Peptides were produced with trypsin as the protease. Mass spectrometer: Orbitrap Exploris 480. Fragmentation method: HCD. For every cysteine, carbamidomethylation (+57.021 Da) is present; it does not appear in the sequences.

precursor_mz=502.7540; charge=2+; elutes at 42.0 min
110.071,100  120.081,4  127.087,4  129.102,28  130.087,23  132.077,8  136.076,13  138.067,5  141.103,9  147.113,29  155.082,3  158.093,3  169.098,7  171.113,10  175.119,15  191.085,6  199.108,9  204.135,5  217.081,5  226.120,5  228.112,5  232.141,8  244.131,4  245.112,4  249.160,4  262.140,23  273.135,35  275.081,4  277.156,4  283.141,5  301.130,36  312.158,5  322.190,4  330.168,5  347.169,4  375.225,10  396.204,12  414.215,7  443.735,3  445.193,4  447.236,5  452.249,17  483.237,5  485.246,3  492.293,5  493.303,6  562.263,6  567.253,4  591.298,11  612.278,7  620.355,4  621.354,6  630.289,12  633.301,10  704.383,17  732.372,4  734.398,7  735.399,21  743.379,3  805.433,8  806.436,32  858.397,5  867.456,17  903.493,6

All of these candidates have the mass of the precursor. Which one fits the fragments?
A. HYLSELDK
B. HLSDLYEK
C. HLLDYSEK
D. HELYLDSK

Best fit: A
Count of matched b and y ions: 10 for A, 3 for B, 3 for C and 3 for D.

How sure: 0.90
Fragment assignments:
m/z 110.071: H immonium
m/z 129.102: y1-H2O
m/z 130.087: y1-NH3
m/z 136.076: Y immonium
m/z 147.113: y1
m/z 217.081: int. SE
m/z 244.131: y2-H2O
m/z 245.112: y2-NH3
m/z 249.160: int. YL-CO
m/z 262.140: y2
m/z 273.135: a2
m/z 277.156: int. YL
m/z 301.130: b2
m/z 312.158: int. LSE-H2O
m/z 330.168: int. LSE
m/z 375.225: y3
m/z 396.204: b3-H2O
m/z 414.215: b3
m/z 445.193: int. SELD
m/z 483.237: b4-H2O
m/z 591.298: y5
m/z 612.278: b5-H2O
m/z 630.289: b5
m/z 704.383: y6
m/z 743.379: b6
m/z 858.397: b7
Apparently also in the isolation window: TPANQAVFR (2+, m/z 502.27): y1 175.119, b2 199.108, y2 322.190, y4 492.293, y5 620.355, y6 734.398, y7 805.433